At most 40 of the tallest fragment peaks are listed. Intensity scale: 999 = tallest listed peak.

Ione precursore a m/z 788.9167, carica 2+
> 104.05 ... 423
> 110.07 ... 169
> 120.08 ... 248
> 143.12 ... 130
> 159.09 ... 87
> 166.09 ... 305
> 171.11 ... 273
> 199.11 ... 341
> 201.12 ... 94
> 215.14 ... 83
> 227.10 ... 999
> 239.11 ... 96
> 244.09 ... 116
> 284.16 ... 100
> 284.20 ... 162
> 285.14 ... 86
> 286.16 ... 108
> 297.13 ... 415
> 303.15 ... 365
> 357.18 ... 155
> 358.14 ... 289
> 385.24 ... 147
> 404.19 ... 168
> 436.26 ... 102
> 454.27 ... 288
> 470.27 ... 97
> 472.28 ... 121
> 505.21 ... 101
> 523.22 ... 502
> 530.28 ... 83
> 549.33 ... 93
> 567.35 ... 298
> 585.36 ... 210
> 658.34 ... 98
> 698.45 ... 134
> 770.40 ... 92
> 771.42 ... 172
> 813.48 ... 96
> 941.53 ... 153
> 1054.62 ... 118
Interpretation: AVITSLLDQIPEMF
P(correct): 99%
Runners-up: -
Calculated monoisotopic mass: 1575.8218 Da
Error: -1.9 ppm
Protein's organism: Homo sapiens
Precursor neutral mass: 1575.819 Da
Peptide ends: one end was not made by the enzyme
Interpreted peaks: 166.09 -> y1, 297.13 -> y2, 523.22 -> y4, 171.11 -> b2, 284.20 -> b3, 385.24 -> b4, 472.28 -> b5, 585.36 -> b6, 698.45 -> b7, 813.48 -> b8, 941.53 -> b9, 1054.62 -> b10, 505.21 -> y4-18, 454.27 -> b5-18, 567.35 -> b6-18, 143.12 -> a2, 199.11 -> internal PE-28, 201.12 -> internal SL, 215.14 -> internal IT, 227.10 -> internal PE, 244.09 -> internal DQ, 357.18 -> internal LDQ, 358.14 -> internal PEM, 470.27 -> internal LLDQ, 104.05 -> imm M, 120.08 -> imm F

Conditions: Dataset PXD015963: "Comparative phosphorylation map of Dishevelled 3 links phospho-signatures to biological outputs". Sampled organism(s): Homo sapiens. Sample details: strain: HEK293T; material: cells, anti-FLAG immunoprecipitate (DVL3 gel band); genotype: FLAG-DVL3 overexpression; treatment: Aurora A co-expression; extract: unenriched digest. The proteins had been digested by trypsin. Note that the data were acquired on LTQ Orbitrap Elite with HCD fragmentation.